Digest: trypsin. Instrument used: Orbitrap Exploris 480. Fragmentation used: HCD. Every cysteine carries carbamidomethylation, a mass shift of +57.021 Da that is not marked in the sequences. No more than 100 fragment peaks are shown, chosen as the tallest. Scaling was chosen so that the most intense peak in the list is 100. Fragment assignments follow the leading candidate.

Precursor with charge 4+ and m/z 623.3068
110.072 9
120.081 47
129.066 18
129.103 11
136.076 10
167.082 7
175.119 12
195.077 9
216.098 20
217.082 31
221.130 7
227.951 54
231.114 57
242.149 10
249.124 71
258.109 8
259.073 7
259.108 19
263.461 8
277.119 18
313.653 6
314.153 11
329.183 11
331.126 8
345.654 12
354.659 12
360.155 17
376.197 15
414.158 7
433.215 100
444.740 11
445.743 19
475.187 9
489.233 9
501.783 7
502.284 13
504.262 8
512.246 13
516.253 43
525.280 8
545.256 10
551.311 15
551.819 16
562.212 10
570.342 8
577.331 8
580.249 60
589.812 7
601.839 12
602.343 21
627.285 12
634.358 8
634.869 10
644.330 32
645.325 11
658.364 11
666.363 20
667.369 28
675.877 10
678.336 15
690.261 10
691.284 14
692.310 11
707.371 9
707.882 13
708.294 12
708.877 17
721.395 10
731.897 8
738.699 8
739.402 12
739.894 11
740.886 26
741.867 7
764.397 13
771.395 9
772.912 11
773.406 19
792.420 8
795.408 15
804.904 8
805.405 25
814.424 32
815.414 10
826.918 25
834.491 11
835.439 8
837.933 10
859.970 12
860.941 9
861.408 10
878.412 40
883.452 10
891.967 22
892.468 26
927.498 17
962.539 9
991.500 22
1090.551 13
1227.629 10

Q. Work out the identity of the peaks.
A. y1 = 175.119, y3 = 376.197, y4 = 433.215, y5 = 580.249, y6++ = 354.659, y8 = 878.412, y9 = 991.500, y10 = 1090.551, y11 = 1227.629, y14++ = 771.395, y15++ = 835.439, y20+++ = 738.699, b2 = 277.119, b6 = 708.294, b16++ = 891.967, y5-CH4SO = 516.253, y6-NH3 = 691.284, y6-H2O++ = 345.654, y8-CH4SO = 814.424, y9-CH4SO = 927.498, y14-CH4SO++ = 739.402, y15-NH3++ = 826.918, b2-H2O = 259.108, b3-H2O = 360.155, b4-H2O = 475.187, b5-H2O = 562.212, b6-H2O = 690.261, b12-NH3++ = 692.310, b16-NH3++ = 883.452, a2 = 249.124, int. SQL = 329.183, int. DSQ = 331.126, immonium H = 110.072, immonium F = 120.081, b16++ isotope = 892.468

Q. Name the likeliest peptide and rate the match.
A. EFTDSQLQEGKHVIGLQM(ox)GSNR (99%)

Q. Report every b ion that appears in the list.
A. b2, b6 and b16.

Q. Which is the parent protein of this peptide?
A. Transgelin (Tagln, G5BHJ9, Heterocephalus glaber), residues 162 to 183.

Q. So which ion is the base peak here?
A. Assignment for m/z 433.215: y4, i.e. the last 4 residues (GSNR), charge 1+.